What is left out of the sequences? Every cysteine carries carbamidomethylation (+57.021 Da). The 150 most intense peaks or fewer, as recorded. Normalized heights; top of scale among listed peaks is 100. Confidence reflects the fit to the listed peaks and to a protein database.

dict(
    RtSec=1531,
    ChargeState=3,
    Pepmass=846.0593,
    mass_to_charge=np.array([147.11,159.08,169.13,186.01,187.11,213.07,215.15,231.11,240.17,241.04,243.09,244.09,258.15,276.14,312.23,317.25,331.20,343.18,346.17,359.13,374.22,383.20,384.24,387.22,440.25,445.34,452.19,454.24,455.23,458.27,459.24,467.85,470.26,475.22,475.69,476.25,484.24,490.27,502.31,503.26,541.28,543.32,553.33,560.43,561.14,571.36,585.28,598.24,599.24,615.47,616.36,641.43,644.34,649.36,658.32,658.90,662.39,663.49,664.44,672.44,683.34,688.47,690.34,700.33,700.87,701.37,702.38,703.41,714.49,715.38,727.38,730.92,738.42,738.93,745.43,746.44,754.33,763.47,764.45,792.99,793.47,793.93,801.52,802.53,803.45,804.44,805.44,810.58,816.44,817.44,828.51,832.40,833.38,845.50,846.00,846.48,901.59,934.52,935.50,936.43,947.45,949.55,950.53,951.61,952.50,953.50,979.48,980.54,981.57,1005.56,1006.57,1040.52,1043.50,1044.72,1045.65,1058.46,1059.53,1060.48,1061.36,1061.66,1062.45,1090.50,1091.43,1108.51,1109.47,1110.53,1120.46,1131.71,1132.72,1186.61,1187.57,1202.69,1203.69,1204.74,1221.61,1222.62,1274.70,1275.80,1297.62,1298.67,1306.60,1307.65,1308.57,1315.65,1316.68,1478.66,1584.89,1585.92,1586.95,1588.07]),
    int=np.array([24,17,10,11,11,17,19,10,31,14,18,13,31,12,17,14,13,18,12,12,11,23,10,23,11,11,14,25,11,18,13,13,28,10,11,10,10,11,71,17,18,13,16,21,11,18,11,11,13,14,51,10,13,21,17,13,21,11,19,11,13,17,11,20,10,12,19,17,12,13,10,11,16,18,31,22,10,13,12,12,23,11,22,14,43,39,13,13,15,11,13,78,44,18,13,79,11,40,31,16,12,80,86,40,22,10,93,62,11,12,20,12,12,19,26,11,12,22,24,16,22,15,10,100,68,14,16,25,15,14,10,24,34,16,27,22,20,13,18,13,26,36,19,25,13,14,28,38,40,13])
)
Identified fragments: 147.11 (y1 +K), 276.14 (y2 +E), 502.31 (y4 +PE), 616.36 (y5 +N), 745.43 (y6 +E), 832.40 (y7 +S), 979.48 (y8 +F), 1108.51 (y9 +E), 1221.61 (y10 +I), 1478.66 (y12 +QE), 803.45 (y20(3+)), 258.15 (b2 +EK), 387.22 (b3 +E), 458.27 (b4 +A), 571.36 (b5 +I), 700.33 (b6 +E), 828.51 (b7 +Q), 1058.46 (b9 +TE), 1186.61 (b10 +Q), 1315.65 (b11 +E), 658.32 (b11(2+)), 484.24 (y4-H2O), 727.38 (y6-H2O), 1090.50 (y9-H2O), 240.17 (b2-H2O), 440.25 (b4-H2O), 553.33 (b5-H2O), 683.34 (b6-NH3), 672.44 (a6), 503.26 (y4 isotope), 833.38 (y7 isotope), 980.54 (y8 isotope), 1091.43 (y9-H2O isotope), 1109.47 (y9 isotope), 1187.57 (b10 isotope), 1222.62 (y10 isotope), 1316.68 (b11 isotope)
Candidate: EKEAIEQTEQEIEFSENPEEK - 99%
Mods: none
Molecular formula: C107H166N26O45
Precursor mass error: +2.4 ppm
Intensity explained: 34%
Backbone bonds with an ion: 18 of 20
Taxon: Nitrosopumilus maritimus
Measured neutral mass: 2535.156 Da

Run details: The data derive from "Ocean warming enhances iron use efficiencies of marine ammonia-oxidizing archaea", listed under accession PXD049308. The sample was sourced from Nitrosopumilus maritimus SCM1. Sample conditions: strain: SCM1; material: whole cells; medium: trace metal clean medium with 1 mM ammonia. Proteolysis: trypsin. Spectra were acquired on Orbitrap Fusion. Expect fragment mass errors of up to 0.5 m/z.